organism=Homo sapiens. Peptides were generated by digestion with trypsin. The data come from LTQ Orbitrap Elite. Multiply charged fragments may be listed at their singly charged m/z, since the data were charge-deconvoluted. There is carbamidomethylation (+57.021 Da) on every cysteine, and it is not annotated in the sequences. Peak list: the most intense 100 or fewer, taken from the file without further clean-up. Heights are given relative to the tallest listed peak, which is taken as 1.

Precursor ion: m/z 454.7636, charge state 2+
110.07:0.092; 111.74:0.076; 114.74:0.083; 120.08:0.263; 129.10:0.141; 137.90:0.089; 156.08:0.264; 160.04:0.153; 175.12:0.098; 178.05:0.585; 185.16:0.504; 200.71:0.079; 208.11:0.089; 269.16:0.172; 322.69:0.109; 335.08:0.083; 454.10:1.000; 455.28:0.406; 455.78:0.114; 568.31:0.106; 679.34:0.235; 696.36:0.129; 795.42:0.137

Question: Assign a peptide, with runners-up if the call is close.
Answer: IVQDLALH
Posterior probability: 99%

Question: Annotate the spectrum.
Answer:
imm(H) 110.07
y(1) 156.08
a(2) 185.16
y(2) 269.16
y(5) 568.31
y(6)-NH3 679.34
y(6) 696.36
y(7) 795.42

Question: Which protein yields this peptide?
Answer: Replication factor C subunit 1 (RFC1, P35251), residues 975 to 982.

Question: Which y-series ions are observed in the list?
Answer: y1, y2, y5, y6 and y7.

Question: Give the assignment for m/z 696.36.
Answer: What appears at m/z 696.36 is y(6), namely the last 6 residues (QDLALH), charge 1+.

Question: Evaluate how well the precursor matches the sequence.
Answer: The theoretical m/z is 454.7636, which gives an error of -0.1 ppm.